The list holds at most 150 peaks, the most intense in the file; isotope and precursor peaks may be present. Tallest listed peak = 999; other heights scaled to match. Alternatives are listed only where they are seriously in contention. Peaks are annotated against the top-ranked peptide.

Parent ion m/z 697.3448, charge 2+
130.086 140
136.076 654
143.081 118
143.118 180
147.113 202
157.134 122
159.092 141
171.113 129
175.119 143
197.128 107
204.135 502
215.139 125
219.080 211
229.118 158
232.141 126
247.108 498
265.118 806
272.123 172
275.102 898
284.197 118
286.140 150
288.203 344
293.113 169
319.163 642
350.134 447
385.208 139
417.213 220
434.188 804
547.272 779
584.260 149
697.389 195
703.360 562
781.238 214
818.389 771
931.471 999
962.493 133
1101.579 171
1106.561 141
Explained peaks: 147.11 is y(1), 204.14 is y(2), 319.16 is y(3), 434.19 is y(4), 547.27 is y(5), 703.36 is y(7), 818.39 is y(8), 931.47 is y(9), 1101.58 is y(11), 293.11 is b(2), 350.13 is b(3), 130.09 is y(1)-NH3, 275.10 is b(2)-H2O, 265.12 is a(2), 143.12 is int GL-CO, 171.11 is int GL, 229.12 is int ID, 272.12 is int DGV, 284.20 is int GLI, 286.14 is int IDG, 385.21 is int IDGV, 136.08 is Imm-Y
Call: EYGLIDGVIDDGK (confident)
Modified residues: none | Elemental formula: C61H96N14O23 | Theoretical neutral mass: 1392.6773 Da | Intensity explained: 76% | Bond coverage: 10 of 12 | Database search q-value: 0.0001 | Protein match: ATP-dependent Clp protease proteolytic subunit (KK1_019603, A0A151TD55) | Organism: Cajanus cajan | Order not shown by the fragments: E1-Y2, G7-V8

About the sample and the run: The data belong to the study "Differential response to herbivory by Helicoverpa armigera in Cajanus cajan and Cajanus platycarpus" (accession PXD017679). The specimen is from Cajanus cajan. Experimental condition: material: leaf. The digest was prepared with trypsin. Which instrument? Q Exactive HF.